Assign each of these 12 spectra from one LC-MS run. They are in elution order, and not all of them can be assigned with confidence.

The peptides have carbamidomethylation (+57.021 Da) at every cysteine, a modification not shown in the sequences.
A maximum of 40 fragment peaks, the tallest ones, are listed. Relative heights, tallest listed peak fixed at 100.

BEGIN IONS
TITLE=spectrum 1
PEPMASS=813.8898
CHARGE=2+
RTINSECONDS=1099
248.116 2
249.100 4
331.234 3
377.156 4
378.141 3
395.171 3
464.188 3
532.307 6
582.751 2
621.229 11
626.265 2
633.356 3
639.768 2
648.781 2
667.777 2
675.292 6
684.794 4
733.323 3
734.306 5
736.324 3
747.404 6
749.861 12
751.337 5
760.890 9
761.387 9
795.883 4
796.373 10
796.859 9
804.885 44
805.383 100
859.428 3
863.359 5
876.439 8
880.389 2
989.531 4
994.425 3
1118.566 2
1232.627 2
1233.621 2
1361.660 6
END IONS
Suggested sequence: QHENELENTSNAIK - 99%
Modifications: none
Chemical formula: C66H107N21O27
Bonds covered: 10 of 13
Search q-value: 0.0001
Annotation: prec-NH3++ = 805.383; prec-H2O++ = 804.885; y13++ = 749.861; b5-NH3 = 621.229; y8 = 876.439; y7 = 747.404; y5 = 532.307; y12 = 1361.660; b12-H2O++ = 675.292; b7-NH3 = 863.359; b6-NH3 = 734.306; b6 = 751.337; b3-H2O = 377.156; b2-NH3 = 249.100; y9 = 989.531; y8-NH3 = 859.428; b6-H2O = 733.323; y6 = 633.356; b8 = 994.425; b3-NH3 = 378.141; y3 = 331.234; b3 = 395.171; b10-H2O++ = 582.751; y10 = 1118.566; y11 13C = 1233.621; b11-H2O++ = 639.768; b11++ = 648.781; y11 = 1232.627; b7 = 880.389; b2-H2O = 248.116

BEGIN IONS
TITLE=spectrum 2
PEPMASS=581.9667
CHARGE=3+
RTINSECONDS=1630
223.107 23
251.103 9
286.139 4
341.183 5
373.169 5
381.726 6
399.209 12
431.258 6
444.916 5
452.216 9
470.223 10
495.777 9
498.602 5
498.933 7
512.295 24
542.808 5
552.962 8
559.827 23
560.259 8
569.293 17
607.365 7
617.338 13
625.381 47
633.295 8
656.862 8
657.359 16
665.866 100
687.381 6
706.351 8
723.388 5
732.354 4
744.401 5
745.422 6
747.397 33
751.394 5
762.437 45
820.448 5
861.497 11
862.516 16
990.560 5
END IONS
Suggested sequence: SYYPDKEVHIIHSR - 99%
Modifications: none
Chemical formula: C79H118N22O23
Bonds covered: 10 of 13
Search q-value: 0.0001
Annotation: y11++ = 665.866; y5 = 625.381; y6 = 762.437; y12++ = 747.397; y4 = 512.295; y9++ = 559.827; a2 = 223.107; internal-PDKEV = 569.293; y11-NH3++ = 657.359; y10++ = 617.338; y3 = 399.209; y7 = 861.497; internal-PDKE = 470.223; b2 = 251.103; y8++ = 495.777; y11-H2O++ = 656.862; b9++ = 560.259; internal-PDKEVH = 706.351; y12+++ 13C = 498.933; y5-H2O = 607.365; y7++ = 431.258; y6-NH3 = 745.422; y6++ = 381.726; internal-PDK = 341.183; y8 = 990.560; y12+++ = 498.602

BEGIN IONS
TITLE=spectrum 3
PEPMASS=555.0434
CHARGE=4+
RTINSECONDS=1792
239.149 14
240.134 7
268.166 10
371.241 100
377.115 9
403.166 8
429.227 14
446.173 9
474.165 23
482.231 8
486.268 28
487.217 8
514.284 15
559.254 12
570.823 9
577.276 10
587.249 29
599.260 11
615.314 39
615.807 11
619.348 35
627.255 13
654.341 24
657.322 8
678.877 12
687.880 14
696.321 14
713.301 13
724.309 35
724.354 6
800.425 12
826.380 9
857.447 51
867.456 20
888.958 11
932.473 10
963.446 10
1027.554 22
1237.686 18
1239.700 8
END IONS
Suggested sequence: QKPSCEIHPLGIGGKEDPVR - 99%
Modifications: only the fixed ones
Chemical formula: C95H157N29O30S
Bonds covered: 12 of 19
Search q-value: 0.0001
Annotation: y3 = 371.241; y8 = 857.447; y5 = 615.314; y12++ = 619.348; internal-PSCEIH = 724.309; internal-PSCEI = 587.249; y4 = 486.268; y18+++ = 654.341; internal-PSCE = 474.165; y10 = 1027.554; y12 = 1237.686; y10++ = 514.284; y8++ = 429.227; b2-H2O = 239.149; y13++ = 687.880; b6-NH3 = 713.301; y7 = 800.425; y13-H2O++ = 678.877; y16++ = 888.958; b11-NH3++ = 615.807; y17++ = 932.473; internal-PLG = 268.166; b8-NH3 = 963.446; y11++ = 570.823; b7-NH3 = 826.380; internal-SCE = 377.115; internal-CEI = 403.166; b2-NH3 = 240.134

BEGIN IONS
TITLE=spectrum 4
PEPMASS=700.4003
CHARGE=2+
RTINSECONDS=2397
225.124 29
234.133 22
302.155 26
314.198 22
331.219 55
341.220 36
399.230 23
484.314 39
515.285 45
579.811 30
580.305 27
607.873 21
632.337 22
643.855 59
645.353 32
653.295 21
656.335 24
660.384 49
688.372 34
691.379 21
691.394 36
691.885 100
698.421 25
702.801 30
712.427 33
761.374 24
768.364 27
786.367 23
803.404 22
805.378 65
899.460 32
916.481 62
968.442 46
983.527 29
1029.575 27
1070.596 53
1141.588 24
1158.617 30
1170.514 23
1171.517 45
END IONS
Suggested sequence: IKEILDELDRR - 99%
Modifications: none
Chemical formula: C60H106N18O20
Bonds covered: 7 of 10
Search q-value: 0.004
Annotation: prec-NH3++ = 691.885; y7 = 916.481; y10++ = 643.855; y2 = 331.219; y8++ = 515.285; b4 = 484.314; prec-H2O++ = 691.394; y5 = 688.372; b6 = 712.427; y7-NH3 = 899.460; y9++ = 579.811; y9 = 1158.617; y8 = 1029.575; y9-NH3 = 1141.588; y6-NH3 = 786.367; y2-NH3 = 314.198; y6 = 803.404

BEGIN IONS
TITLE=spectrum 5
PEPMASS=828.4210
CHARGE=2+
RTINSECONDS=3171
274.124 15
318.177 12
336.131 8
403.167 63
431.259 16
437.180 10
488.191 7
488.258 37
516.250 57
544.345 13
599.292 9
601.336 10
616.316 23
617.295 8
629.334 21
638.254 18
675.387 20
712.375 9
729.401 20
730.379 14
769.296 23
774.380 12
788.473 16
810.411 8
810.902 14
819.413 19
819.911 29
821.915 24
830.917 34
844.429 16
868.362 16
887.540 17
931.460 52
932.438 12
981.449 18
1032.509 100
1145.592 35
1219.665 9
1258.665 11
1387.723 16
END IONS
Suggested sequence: (pyro)-QHSTSNMVIMLIGNK - 99%
Modifications: cyclisation to pyroglutamate on the N-terminus
Chemical formula: C70H118N20O22S2
Bonds covered: 9 of 14
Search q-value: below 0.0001
Annotation: prec-NH3++ = 819.911; b7 = 769.296; y6 = 675.387; prec-H2O++ = 819.413; b9 = 981.449; b6 = 638.254; y8 = 887.540; y4 = 431.259; y7 = 788.473; b8 = 868.362; y5 = 544.345; y3 = 318.177; b4 = 437.180; y11 = 1219.665; b3 = 336.131

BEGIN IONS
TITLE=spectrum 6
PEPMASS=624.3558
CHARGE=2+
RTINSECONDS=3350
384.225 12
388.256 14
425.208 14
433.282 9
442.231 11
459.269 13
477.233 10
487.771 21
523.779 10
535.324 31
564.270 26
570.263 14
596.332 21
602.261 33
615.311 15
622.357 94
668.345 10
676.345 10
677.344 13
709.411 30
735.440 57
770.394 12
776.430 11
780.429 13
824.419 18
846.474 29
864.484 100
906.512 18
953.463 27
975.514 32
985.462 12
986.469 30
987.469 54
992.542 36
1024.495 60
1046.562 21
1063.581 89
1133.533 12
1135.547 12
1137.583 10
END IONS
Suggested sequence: AIAQEISFLQK - 99%
Modifications: none
Chemical formula: C57H94N14O17
Bonds covered: 7 of 10
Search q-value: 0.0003
Annotation: y7 = 864.484; y5 = 622.357; y9 = 1063.581; y6 = 735.440; y8 = 992.542; y8-NH3 = 975.514; y4 = 535.324; y7-H2O = 846.474; y8-H2O++ = 487.771; y9-NH3 = 1046.562; y3 = 388.256; b4 = 384.225; internal-IAQE = 442.231; y9-NH3++ = 523.779; internal-EISF = 477.233

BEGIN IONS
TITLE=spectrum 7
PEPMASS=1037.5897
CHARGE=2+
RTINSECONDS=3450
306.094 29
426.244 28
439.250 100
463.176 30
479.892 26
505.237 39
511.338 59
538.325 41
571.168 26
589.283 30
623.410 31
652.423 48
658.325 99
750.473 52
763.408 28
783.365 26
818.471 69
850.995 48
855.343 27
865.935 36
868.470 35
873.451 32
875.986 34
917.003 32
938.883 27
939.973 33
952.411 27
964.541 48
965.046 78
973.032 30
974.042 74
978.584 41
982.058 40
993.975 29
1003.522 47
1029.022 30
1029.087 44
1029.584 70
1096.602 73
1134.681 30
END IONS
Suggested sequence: IPIDVIVLDRPGKPEGPMK - 90%
Modifications: none
Chemical formula: C94H160N24O26S
Bonds covered: 8 of 18
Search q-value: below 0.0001
Annotation: b4 = 439.250; y6 = 658.325; b18++ 13C = 965.046; y10 = 1096.602; prec-NH3++ 13C = 1029.584; y15++ = 818.471; b7 = 750.473; b18++ = 964.541; prec-NH3++ = 1029.087; b5 = 538.325; b9 = 978.584; y16++ = 875.986; b10 = 1134.681

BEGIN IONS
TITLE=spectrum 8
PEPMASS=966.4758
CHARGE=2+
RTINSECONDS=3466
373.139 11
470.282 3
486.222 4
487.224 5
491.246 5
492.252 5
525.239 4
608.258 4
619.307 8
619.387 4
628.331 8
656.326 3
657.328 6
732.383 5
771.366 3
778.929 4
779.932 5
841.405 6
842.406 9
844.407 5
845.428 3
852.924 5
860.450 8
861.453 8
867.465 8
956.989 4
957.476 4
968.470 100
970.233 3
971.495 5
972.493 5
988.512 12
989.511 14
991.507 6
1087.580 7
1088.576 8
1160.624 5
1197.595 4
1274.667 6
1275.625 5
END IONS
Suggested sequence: LDTYDKNTNPIAEFYK - 90%
Modifications: none
Chemical formula: C88H130N20O29
Bonds covered: 3 of 15
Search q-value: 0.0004
Annotation: y7 = 867.465; y5 = 657.328; b11 = 1275.625; prec-H2O++ = 957.476; b5 = 608.258

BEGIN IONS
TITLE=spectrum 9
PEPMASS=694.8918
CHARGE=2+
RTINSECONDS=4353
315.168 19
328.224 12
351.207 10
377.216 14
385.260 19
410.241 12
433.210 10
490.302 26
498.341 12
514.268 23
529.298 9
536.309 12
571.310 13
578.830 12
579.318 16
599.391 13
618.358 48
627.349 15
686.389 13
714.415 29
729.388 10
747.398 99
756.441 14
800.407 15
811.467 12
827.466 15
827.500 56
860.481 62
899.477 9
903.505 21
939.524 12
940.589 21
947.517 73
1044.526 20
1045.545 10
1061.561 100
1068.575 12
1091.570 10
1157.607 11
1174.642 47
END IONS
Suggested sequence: TLLNSLEQLTTR - 99%
Modifications: none
Chemical formula: C59H105N17O21
Bonds covered: 8 of 11
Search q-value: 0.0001
Annotation: y9 = 1061.561; y6 = 747.398; y8 = 947.517; y7 = 860.481; y5 = 618.358; y10 = 1174.642; y4 = 490.302; y9-NH3 = 1044.526; internal-LNS = 315.168; y10-NH3++ = 579.318; y3 = 377.216; prec-NH3++ = 686.389; b3 = 328.224; y10-H2O++ = 578.830; y10-NH3 = 1157.607; y6-H2O = 729.388; b5 = 529.298; b8 = 899.477

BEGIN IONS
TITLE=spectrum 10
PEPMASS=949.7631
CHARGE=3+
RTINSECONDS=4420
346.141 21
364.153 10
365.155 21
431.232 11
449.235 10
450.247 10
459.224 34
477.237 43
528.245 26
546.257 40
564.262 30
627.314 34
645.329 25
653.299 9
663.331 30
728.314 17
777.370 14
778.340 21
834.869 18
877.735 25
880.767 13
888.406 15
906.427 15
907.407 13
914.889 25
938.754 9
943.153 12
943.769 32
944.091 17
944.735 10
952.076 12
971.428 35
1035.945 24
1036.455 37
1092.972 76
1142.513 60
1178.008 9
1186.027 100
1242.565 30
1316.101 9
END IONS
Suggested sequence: ESFLSVNELCLTNTDIDNEHDEPR - 90%
Modifications: only the fixed ones
Chemical formula: C118H183N33O47S
Bonds covered: 11 of 23
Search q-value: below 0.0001
Annotation: y20++ = 1186.027; y18++ = 1092.972; y19++ = 1142.513; b4 = 477.237; b5-H2O = 546.257; y17++ 13C = 1036.455; y16++ = 971.428; b4-H2O = 459.224; prec-H2O+++ = 943.769; b6 = 663.331; y21++ = 1242.565; b5 = 564.262; y22+++ = 877.735; y15++ = 914.889; b6-H2O = 645.329; y17++ = 1035.945; b3-H2O = 346.141; y13++ = 778.340; y14++ = 834.869; prec-NH3+++ = 944.091; b8-H2O = 888.406; b8 = 906.427; b7 = 777.370; b3 = 364.153; a4 = 449.235; y22++ = 1316.101; y5 = 653.299

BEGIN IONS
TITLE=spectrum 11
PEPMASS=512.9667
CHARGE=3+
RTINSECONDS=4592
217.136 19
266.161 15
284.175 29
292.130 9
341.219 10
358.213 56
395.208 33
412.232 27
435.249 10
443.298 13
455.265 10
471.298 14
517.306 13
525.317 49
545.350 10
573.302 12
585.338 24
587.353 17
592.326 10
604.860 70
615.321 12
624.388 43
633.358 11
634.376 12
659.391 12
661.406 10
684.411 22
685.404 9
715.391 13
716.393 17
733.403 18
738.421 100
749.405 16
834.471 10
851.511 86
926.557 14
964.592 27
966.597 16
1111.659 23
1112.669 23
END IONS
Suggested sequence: TNIPFLLNVLQHK - 99%
Modifications: none
Chemical formula: C72H117N19O18
Bonds covered: 10 of 12
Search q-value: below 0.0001
Annotation: y6 = 738.421; y7 = 851.511; y10++ = 604.860; internal-IPF = 358.213; y4 = 525.317; y5 = 624.388; y3-NH3 = 395.208; y2 = 284.175; y3 = 412.232; y8 = 964.592; internal-PFLLN = 585.338; y9 13C = 1112.669; y9 = 1111.659; internal-PFLLNV = 684.411; y2-H2O = 266.161; internal-IPFL = 471.298; b5 = 573.302; internal-NVLQ = 455.265; y7-NH3 = 834.471; internal-LLN = 341.219; y11++ = 661.406

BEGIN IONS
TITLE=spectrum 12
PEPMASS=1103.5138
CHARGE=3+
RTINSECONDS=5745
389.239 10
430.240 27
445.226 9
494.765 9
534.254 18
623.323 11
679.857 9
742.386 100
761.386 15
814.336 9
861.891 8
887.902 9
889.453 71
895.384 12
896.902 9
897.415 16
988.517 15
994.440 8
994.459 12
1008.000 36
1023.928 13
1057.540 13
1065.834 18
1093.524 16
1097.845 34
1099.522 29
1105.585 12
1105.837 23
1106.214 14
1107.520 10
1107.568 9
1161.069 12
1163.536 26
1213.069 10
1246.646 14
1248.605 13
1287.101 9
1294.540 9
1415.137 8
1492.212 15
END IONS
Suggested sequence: NPDPNEFYSMVPTSAHSGDGMGSLIAMIIEK - 60%
Annotation: y20++ = 1008.000; prec-NH3+++ = 1097.845; y15++ = 761.386; y21++ = 1057.540; b19++ = 1023.928; y3 = 389.239; b7 = 814.336; b11 = 1294.540

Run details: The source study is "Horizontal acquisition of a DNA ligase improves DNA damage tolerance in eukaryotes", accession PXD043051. Species of origin: Adineta vaga. Experimental condition: material: whole animal soluble protein extract. Peptides were generated by digestion with trypsin. Instrument | timsTOF Pro.